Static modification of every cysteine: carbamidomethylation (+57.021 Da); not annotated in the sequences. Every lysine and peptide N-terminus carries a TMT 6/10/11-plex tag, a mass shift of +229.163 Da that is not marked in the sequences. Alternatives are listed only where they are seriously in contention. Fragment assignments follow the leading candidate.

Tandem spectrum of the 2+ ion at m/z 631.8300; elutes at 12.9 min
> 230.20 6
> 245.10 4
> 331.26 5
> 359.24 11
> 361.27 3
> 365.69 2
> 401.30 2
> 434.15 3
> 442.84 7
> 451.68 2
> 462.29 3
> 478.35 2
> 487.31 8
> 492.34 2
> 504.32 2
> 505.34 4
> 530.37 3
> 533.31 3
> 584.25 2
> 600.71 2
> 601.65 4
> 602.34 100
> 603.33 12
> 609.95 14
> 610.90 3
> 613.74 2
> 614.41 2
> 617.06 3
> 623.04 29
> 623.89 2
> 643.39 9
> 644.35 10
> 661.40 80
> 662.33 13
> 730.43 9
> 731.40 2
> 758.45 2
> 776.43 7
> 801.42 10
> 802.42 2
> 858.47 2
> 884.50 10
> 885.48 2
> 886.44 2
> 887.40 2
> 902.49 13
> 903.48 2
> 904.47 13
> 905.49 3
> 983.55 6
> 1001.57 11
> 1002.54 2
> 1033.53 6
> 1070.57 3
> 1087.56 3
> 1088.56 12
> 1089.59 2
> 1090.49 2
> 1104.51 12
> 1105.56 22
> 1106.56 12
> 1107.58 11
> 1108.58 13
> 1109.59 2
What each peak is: 602.34: b3, 661.40: y6, 623.04: precursor-H2O++, 904.47: y8, 662.33: y6 isotope, 902.49: b6, 1088.56: b8, 603.33: b3 isotope, 1001.57: b7, 359.24: b1, 644.35: y6-NH3, 884.50: b6-H2O, 801.42: b5, 643.39: y6-H2O, 730.43: b4, 487.31: b2, 776.43: y7, 983.55: b7-H2O, 245.10: y2-NH3, 533.31: y5, 1070.57: b8-H2O, 905.49: y8 isotope, 462.29: y4, 361.27: y3, 1089.59: b8 isotope, 887.40: y8-NH3, 903.48: b6 isotope, 886.44: y8-H2O, 1002.54: b7 isotope, 731.40: b4 isotope, 758.45: y7-H2O, 802.42: b5 isotope
Ranked matches:
1. EQDQATVSR, 99%
Mods: only the fixed ones
Molecular formula: C48[13C]4H88N15[15N]O20
Calculated mass: 1261.6465 Da
Intensity explained: 71%
Bonds covered: 8 of 8
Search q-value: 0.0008
Protein match: Envoplakin (Evpl, Q9D952)
Residues: 801-809
Precursor neutral mass: 1261.645 Da
Order not fixed by the main ion series: none

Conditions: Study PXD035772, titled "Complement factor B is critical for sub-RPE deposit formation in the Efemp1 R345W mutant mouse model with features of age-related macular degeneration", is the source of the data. This sample is of Mus musculus origin. The digestion used trypsin. The instrument was Orbitrap Fusion Lumos, and the fragmentation method was CID. Fragment m/z values are accurate only to about 0.5.